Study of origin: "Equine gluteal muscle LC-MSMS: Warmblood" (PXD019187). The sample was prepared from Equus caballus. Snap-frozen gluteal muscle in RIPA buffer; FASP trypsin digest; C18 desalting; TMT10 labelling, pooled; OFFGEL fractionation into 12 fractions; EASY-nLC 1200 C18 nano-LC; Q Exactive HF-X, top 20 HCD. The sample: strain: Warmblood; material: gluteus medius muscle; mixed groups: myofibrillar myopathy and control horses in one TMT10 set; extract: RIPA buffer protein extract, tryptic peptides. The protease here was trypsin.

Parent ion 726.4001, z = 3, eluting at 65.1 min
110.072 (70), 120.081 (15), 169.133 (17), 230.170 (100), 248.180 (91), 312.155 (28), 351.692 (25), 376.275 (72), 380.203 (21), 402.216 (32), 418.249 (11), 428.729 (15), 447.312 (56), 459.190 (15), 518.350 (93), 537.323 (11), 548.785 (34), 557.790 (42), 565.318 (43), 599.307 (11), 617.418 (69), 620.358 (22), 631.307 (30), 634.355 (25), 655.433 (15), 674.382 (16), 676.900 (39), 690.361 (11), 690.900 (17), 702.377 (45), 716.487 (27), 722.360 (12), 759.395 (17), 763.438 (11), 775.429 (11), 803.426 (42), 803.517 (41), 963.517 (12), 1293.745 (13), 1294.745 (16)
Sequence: [+229.1629]-TSFHTPVDM[+15.9949]LSVVAAK[+229.1629] (confidence 99%)
Chemical formula: C92[13C]8H163N21[15N]2O28S
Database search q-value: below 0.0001
Source protein: Nebulin (NEB, F6U1P4)
Position in protein: 1863-1878
Organism: Equus caballus
Observed mass: 2176.178 Da
Fragment matches: 376.275 y1, 447.312 y2, 518.350 y3, 617.418 y4, 716.487 y5, 803.517 y6, 418.249 b2, 565.318 b3, 702.377 b4, 351.692 b4++, 803.426 b5, 402.216 b5++, 557.790 b8++, 631.307 b9++, 548.785 b8-H2O++, 722.360 b11-H2O++, 537.323 a3, 674.382 a4, 775.429 a5, 312.155 internal-PVD, 459.190 internal-PVDM[+15.9949], 110.072 H immonium, 120.081 F immonium, 230.170 tag ion